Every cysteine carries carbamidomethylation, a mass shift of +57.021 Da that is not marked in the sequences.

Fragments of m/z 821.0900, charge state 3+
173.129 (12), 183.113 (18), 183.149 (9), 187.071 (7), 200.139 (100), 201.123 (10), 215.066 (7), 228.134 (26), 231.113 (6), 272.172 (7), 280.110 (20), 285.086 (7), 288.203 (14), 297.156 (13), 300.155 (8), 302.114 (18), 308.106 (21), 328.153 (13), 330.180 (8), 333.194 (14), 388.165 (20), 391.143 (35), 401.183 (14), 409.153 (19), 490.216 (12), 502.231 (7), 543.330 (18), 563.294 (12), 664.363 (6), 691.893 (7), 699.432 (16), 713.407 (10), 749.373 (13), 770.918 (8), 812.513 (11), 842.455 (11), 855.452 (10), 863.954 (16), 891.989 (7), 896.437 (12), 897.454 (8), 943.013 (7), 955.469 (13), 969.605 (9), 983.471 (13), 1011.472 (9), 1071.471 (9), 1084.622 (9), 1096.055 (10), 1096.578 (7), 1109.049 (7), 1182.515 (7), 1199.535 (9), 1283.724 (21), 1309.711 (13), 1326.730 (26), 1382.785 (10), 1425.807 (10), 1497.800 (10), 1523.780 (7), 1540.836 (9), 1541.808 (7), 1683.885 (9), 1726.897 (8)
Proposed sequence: NICFTVWDVGGQDR(cit)IRPLWK (confidence 0.90) or NICFTVWDVGGQ(deam)DRIRPLWK (confidence 0.05)
Localization is not certain.
Modified residues: citrullination on R14 | Formula: C112H169N31O30S | Explained intensity: 62% | Bonds covered: 12 of 19 | Source protein: ADP-ribosylation factor 4 (ARF4, P18085) | Protein positions: 60-79 | Order not shown by the fragments: N1-I2, F4-V6, G10-Q12, P17-L18, W19-K20
Interpreted peaks for the leading candidate: 333.19 [y2+] | 543.33 [y4+] | 272.17 [y4++] | 699.43 [y5+] | 812.51 [y6+] | 969.61 [y7+] | 1084.62 [y8+] | 1326.73 [y11+] | 1425.81 [y12+] | 713.41 [y12++] | 1540.84 [y13+] | 770.92 [y13++] | 1726.90 [y14+] | 863.95 [y14++] | 228.13 [b2+] | 388.17 [b3+] | 1309.71 [y11-NH3+] | 1523.78 [y13-NH3+] | 855.45 [y14-NH3++] | 1109.05 [y18-NH3++] | 200.14 [a2+] | 173.13 [internal TV-CO] | 183.11 [internal TV-H2O] | 201.12 [internal TV] | 280.11 [internal CF-CO] | 302.11 [internal WD] | 308.11 [internal CF] | 391.14 [internal CFT-H2O] | 401.18 [internal VWD] | 409.15 [internal CFT] | 502.23 [internal TVWD]

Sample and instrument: The sample was sourced from Homo sapiens. Conditions of this sample: material: colon mucosa biopsy (sigmoid); clinical group: healthy control; method: nanoLC C18, Q Exactive Plus, positive DDA, label-free. Enzyme: trypsin. The fragments were produced by HCD.